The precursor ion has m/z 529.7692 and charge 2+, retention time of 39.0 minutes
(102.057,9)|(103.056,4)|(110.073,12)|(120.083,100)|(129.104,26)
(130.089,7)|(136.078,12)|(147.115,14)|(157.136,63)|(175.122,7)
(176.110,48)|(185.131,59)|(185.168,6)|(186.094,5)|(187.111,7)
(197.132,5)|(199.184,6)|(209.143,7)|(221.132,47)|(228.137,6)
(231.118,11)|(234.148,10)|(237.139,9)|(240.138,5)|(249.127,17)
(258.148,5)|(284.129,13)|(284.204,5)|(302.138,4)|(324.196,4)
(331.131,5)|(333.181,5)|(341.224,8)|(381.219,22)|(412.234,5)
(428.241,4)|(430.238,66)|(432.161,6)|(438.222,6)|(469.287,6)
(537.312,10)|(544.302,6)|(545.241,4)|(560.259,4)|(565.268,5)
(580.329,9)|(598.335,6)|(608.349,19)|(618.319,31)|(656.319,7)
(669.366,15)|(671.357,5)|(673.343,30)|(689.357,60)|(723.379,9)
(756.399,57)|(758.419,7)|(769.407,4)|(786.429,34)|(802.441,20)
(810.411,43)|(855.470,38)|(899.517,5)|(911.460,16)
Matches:
- FTSDAGVFSK (0.99)
Modified residues: none; Theoretical neutral mass: 1057.5080 Da; Explained intensity: 33%; Bond coverage: 8 of 9; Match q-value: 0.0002; Measured neutral mass: 1057.524 Da
Peak annotations:
| m/z | ion |
|---|---|
| 147.115 | y1 |
| 234.148 | y2 |
| 381.219 | y3 |
| 537.312 | y5 |
| 608.349 | y6 |
| 723.379 | y7 |
| 810.411 | y8 |
| 911.460 | y9 |
| 249.127 | b2 |
| 129.104 | y1-H2O |
| 130.089 | y1-NH3 |
| 231.118 | b2-H2O |
| 221.132 | a2 |
| 228.137 | internal-AGV |
| 331.131 | internal-SDAG |
| 120.083 | imm(F) |
Probably mixed in: LKGNMEIIASTPGEK, 3+, precursor 529.96. Ions: y3 333.181, y4 430.238, b5 544.302, y6 618.319, b6 673.343, y7 689.357, b7 786.429, y8 802.441, b8 899.517

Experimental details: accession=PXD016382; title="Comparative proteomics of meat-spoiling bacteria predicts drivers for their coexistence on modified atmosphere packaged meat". Sample conditions: material: bacterial cells; medium: meat simulation medium; time: exponential growth phase. Proteins were digested with trypsin. Peptides were fragmented with HCD and the spectra were recorded on Q Exactive HF-X.